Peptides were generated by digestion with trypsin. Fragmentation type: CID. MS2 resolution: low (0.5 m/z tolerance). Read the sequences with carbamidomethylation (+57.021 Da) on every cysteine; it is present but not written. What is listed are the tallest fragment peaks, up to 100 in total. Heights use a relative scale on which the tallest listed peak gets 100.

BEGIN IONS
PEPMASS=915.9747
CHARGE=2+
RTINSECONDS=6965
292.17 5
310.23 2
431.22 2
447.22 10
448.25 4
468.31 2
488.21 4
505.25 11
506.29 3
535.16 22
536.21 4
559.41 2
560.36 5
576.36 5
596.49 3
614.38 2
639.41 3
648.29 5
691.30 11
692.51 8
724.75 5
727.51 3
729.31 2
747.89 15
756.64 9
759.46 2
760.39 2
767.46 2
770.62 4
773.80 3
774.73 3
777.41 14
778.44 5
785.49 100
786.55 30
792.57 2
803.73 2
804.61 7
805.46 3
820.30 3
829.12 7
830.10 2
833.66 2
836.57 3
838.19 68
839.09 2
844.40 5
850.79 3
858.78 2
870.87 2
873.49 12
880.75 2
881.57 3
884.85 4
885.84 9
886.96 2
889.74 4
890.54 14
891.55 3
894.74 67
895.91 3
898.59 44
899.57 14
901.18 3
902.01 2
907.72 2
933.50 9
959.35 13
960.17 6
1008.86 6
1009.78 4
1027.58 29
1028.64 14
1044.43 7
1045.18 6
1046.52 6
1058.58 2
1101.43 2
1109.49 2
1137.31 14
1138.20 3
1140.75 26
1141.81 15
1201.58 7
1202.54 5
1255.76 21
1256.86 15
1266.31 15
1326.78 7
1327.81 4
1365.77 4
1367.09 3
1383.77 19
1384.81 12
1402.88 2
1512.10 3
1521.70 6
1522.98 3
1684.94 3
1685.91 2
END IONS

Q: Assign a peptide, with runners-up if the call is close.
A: [+43.0058]-IYQGADLELPQIHYK, probability 85%

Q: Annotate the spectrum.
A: y2 310.23; b3-17 431.22; y3 447.22; b3 448.25; b4-17 488.21; b4 505.25; b4+i 506.29; b5-17 559.41; y4 560.36; b5 576.36; b6 691.30; y13^2 756.64; y6-18 767.46; y6 785.49; y6+i 786.55; y14^2 838.19; y7-17 881.57; y7 898.59; y7+i 899.57; b8 933.50; y8 1027.58; y8+i 1028.64; b9 1046.52; y9 1140.75; y9+i 1141.81; y10 1255.76; y10+i 1256.86; y11 1326.78; y11+i 1327.81; y12-18 1365.77; y12 1383.77; b13 1521.70; b14 1684.94; b14+i 1685.91

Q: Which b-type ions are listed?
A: b3, b4, b5, b6, b8, b9, b13 and b14.

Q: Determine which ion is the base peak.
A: Peak at m/z 785.49, assigned y6: the last 6 residues (PQIHYK), charge 1+.